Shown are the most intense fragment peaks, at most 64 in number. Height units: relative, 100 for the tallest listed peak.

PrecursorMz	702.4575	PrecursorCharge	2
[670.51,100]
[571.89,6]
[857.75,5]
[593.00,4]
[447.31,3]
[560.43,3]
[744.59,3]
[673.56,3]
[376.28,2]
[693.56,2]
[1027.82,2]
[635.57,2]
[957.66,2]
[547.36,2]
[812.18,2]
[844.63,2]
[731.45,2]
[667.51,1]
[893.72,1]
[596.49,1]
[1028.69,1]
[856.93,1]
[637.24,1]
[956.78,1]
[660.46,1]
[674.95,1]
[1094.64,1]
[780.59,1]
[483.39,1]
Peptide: [+229.1629]-M[+15.9949]AVLALLAK[+229.1629]
Estimated confidence: firm, 99%
PTMs: a TMT 6/10/11-plex tag on the N-terminus, oxidation on M1 and a TMT 6/10/11-plex tag on K9
Calculated monoisotopic mass: 1402.8987 Da
Precursor mass error: +1.2 ppm
Bonds covered: 7 of 8
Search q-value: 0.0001
Source protein: DNA-dependent protein kinase catalytic subunit (PRKDC, P78527)
Protein positions: 1643-1651
Species: Homo sapiens
Order not shown by the fragments: A2-V3
Marked peaks:
ion	m/z
y6	857.75
y2	447.31
y3	560.43
y5	744.59
y4	673.56
y1	376.28
prec-H2O^2+	693.56
y8	1027.82
b7	957.66
b5	731.45
b4	660.46

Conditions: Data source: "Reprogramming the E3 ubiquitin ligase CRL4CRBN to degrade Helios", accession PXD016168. The biological source of the sample is Homo sapiens. Sample details: run type: fraction series; strain: Jurkat; material: cells; health: T-cell acute lymphoblastic leukemia cell line; time: 4 hours; tmt channels: vehicle (DMSO) x3, ALV1 1 µM, ALV2 1 µM; fraction: 12. Protease for the digest: trypsin. The instrument was Orbitrap Fusion Lumos, and the fragmentation method was CID. MS2 resolution: low (0.5 m/z tolerance).